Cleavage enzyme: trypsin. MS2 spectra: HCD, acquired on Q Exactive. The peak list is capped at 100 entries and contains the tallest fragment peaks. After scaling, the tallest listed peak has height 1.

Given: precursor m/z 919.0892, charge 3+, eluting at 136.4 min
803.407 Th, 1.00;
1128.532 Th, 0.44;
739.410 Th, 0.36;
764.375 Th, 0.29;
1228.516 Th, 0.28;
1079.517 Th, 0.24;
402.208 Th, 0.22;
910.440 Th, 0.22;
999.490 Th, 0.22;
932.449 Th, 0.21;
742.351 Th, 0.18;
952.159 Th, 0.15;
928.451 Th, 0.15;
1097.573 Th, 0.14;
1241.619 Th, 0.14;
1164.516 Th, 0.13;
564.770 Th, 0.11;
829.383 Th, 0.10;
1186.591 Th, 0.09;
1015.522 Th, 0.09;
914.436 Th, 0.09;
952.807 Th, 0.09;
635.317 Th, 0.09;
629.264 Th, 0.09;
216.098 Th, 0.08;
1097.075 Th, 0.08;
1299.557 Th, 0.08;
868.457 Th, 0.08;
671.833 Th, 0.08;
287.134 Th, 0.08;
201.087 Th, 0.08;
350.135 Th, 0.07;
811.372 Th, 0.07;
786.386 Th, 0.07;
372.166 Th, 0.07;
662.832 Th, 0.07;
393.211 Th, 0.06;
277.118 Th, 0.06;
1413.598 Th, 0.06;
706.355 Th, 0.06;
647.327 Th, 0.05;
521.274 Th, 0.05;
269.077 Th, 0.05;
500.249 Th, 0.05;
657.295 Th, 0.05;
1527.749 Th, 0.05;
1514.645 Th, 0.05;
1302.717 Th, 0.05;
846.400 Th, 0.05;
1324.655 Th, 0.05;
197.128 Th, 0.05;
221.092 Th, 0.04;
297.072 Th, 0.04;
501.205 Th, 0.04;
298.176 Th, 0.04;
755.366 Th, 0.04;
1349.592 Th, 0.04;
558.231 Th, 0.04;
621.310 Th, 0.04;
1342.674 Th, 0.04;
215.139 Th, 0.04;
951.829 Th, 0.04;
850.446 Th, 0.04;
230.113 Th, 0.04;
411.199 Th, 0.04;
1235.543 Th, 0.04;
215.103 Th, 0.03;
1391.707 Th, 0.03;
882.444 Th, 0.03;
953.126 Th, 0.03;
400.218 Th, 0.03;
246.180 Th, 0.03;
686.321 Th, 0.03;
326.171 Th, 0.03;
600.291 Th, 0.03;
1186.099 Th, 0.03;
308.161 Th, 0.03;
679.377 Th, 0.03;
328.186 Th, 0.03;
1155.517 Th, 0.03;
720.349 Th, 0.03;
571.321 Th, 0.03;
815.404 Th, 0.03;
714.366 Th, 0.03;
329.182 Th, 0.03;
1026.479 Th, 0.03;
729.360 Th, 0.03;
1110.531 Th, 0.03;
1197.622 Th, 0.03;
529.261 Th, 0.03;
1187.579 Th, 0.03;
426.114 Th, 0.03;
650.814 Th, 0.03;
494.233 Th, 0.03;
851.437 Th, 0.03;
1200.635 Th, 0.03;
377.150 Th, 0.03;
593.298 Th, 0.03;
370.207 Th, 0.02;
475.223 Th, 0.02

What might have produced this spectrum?
* AYHEQLSVAEITNAC[Methylthio]FEPANQM[Oxidation]VK	0.99

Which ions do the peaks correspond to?
197.128 -> internal-IT-H2O, 201.087 -> internal-AE, 215.139 -> internal-IT, 216.098 -> internal-TN, 246.180 -> y2, 269.077 -> internal-C[Methylthio]F-CO, 277.118 -> internal-FE, 287.134 -> internal-TNA, 297.072 -> internal-C[Methylthio]F, 329.182 -> internal-QLS, 370.207 -> y7-CH4SO++, 372.166 -> b3, 400.218 -> internal-ITNA, 402.208 -> y7++, 411.199 -> internal-PANQ, 426.114 -> internal-C[Methylthio]FE, 500.249 -> b9++, 501.205 -> b4, 521.274 -> y4, 558.231 -> internal-YHEQ, 564.770 -> b10++, 571.321 -> y5-CH4SO, 621.310 -> b11++, 629.264 -> b5, 635.317 -> y5, 662.832 -> b12-H2O++, 671.833 -> b12++, 706.355 -> y6, 720.349 -> b13-NH3++, 739.410 -> y7-CH4SO, 742.351 -> b6, 755.366 -> b14-H2O++, 764.375 -> b14++, 786.386 -> y7-NH3, 803.407 -> y7, 811.372 -> b7-H2O, 829.383 -> b7, 868.457 -> y8-CH4SO, 910.440 -> b8-H2O, 914.436 -> y8-H2O, 928.451 -> b8, 932.449 -> y8, 999.490 -> b9, 1015.522 -> y9-CH4SO, 1079.517 -> y9, 1110.531 -> b10-H2O, 1128.532 -> b10, 1164.516 -> y10-CH4SO, 1228.516 -> y10, 1241.619 -> b11, 1299.557 -> y11, 1324.655 -> b12-H2O, 1342.674 -> b12, 1349.592 -> y12-CH4SO, 1413.598 -> y12, 1514.645 -> y13, 1527.749 -> b14

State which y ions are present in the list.
y2, y4, y5, y6, y7, y8, y9, y10, y11, y12 and y13.

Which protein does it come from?
Tubulin alpha-1A chain (TUBA1A, Q71U36), residues 281 to 304 (other genes whose proteins hold it: 4).

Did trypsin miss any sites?
None.

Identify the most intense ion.
That peak, m/z 803.407, is y7: the last 7 residues (PANQMVK), charge 1+.